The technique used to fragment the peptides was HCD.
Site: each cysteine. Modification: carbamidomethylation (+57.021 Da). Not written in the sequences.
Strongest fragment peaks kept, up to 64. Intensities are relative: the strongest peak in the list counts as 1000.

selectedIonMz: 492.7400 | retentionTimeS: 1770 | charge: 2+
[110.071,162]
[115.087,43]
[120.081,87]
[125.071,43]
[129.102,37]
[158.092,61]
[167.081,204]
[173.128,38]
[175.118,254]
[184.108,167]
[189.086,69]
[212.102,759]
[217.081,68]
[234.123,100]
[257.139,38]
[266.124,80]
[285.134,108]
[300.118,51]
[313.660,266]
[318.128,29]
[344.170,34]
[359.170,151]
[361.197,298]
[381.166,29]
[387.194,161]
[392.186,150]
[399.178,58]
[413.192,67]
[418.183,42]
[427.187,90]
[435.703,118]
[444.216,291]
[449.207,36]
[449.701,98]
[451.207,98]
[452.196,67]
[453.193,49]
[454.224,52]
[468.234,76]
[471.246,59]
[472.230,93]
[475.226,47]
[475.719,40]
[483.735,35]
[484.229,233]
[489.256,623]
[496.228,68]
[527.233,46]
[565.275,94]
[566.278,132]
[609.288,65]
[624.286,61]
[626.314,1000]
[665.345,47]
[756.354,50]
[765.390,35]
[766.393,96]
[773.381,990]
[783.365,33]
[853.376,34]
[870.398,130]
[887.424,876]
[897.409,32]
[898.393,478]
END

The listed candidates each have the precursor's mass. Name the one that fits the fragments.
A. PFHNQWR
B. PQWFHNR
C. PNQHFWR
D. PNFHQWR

Answer: D
Matched b and y fragment ions: 7 for A, 3 for B, 8 for C and 13 for D.

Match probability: 0.90
Marked peaks:
ion	m/z
y1	175.12
y2	361.20
y3	489.26
y4	626.31
y4^2+	313.66
y5	773.38
y5^2+	387.19
y6	887.42
y6^2+	444.22
b2	212.10
b3	359.17
b4	496.23
b5	624.29
y1-NH3	158.09
y2-NH3	344.17
y3-H2O	471.25
y3-NH3	472.23
y4-NH3	609.29
y5-NH3	756.35
y6-NH3	870.40
y6-NH3^2+	435.70
a2	184.11
a4	468.23
p-H2O^2+	483.74
p-NH3^2+	484.23
int. FH-CO	257.14
int. HQ	266.12
int. FH	285.13
int. NFH	399.18
int. FHQ	413.19
int. NFHQ	527.23
Imm-H	110.07
Imm-F	120.08